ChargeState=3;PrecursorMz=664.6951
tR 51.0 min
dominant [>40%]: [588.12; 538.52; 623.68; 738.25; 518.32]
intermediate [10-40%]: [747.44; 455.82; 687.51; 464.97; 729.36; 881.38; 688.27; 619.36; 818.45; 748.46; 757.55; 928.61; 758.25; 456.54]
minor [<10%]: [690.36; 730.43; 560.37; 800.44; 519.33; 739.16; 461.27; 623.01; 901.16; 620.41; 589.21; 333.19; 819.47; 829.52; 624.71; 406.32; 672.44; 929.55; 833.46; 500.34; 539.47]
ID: [TMT6plex]-TSAAPATVFVAGATGQTGR (0.99)
Elemental formula: C83[13C]4H143N24[15N]O28
Matched intensity: 83%
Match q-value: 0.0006
Source protein: NAD(P)-binding domain-containing protein (PCAL00307_LOCUS2133, A0A7S3ZL91)
Species: Pelagomonas calceolata
Order not fixed by the main ion series: T1-A4, P5-T7, G18-R19
Peak labels:
y3: 333.19
y4: 461.27
b8++: 464.97
y5-H2O: 500.34
y5: 518.32
y5 isotope: 519.33
b9++: 538.52
b4: 560.37
b10++: 588.12
y6: 619.36
y6 isotope: 620.41
b11++: 623.68
y7-H2O: 672.44
b13++: 687.51
y7: 690.36
y8-H2O: 729.36
b14++: 738.25
y8: 747.44
y8 isotope: 748.46
b15-H2O++: 757.55
y9-H2O: 800.44
y9: 818.45
y9 isotope: 819.47
b7: 829.52
b17++: 881.38
b8: 928.61
b8 isotope: 929.55

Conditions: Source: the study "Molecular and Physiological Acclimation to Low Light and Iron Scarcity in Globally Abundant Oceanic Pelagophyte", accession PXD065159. The sample was sourced from Pelagomonas calceolata. Recorded for this sample: strain: CCMP1756; material: cells; medium: Aquil synthetic seawater; mixed conditions: iron replete, deplete and resupply at high and low light, day and night, plus pooled reference; fraction: 4. Protein digestion was performed with trypsin. Note that the data were acquired on LTQ Orbitrap Velos with CID fragmentation. Fragments were measured at unit resolution, so match them within 0.5 m/z.